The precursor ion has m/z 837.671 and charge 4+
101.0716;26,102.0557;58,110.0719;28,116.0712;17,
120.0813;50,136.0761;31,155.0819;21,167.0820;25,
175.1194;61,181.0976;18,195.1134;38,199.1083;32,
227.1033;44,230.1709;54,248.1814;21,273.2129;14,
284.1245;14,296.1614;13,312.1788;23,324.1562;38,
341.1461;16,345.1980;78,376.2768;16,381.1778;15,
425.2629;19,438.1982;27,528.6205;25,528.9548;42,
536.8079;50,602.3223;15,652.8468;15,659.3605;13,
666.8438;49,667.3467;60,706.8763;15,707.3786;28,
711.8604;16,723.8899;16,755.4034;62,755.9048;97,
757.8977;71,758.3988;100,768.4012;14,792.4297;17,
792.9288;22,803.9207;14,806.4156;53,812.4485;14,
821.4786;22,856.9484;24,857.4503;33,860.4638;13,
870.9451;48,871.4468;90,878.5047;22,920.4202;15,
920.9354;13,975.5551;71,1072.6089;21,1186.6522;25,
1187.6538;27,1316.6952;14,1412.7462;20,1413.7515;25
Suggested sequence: (+229.16)-DPVRDFPFELS(+79.97)PEPPEGGPPGPWILHR 99%
Intensity explained: 66%; Bond coverage: 14 of 26; Protein match: N-terminal kinase-like protein (Scyl1, Q9EQC5); Protein positions: 7-33; Taxon: Mus musculus; Precursor neutral mass: 3346.655 Da
Peak annotations:
  102.0557 immonium E
  110.0719 immonium H
  120.0813 immonium F
  175.1194 y1
  230.1709 cleaved tag
  284.1245 int PEG
  312.1788 y2
  324.1562 int PEP
  341.1461 int PEGG
  345.1980 b1
  381.1778 int PPEG
  425.2629 y3
  438.1982 int PPEGG
  536.8079 y9²⁺
  602.3223 b8²⁺
  666.8438 b9²⁺
  667.3467 b9²⁺ M+1
  706.8763 y13²⁺
  755.4034 y14²⁺
  755.9048 y14²⁺ M+1
  757.8977 b11-H3PO4²⁺
  758.3988 b11-H3PO4²⁺ M+1
  812.4485 b5
  821.4786 y6
  870.9451 b13-H3PO4²⁺
  871.4468 b13-H3PO4²⁺ M+1
  878.5047 y7
  975.5551 y8
  1072.6089 y9
  1186.6522 y11
  1187.6538 y11 M+1
  1412.7462 y13
  1413.7515 y13 M+1

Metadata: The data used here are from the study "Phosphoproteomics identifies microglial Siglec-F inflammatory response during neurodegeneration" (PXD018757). Sampled organism(s): Mus musculus. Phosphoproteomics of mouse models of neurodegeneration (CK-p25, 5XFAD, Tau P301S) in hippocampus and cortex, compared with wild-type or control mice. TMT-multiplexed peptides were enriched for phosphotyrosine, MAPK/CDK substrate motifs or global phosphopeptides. The sample: method: TMT labelled, phosphopeptide enrichment, LC-MS/MS. The protease used was trypsin. Fragmentation type: HCD.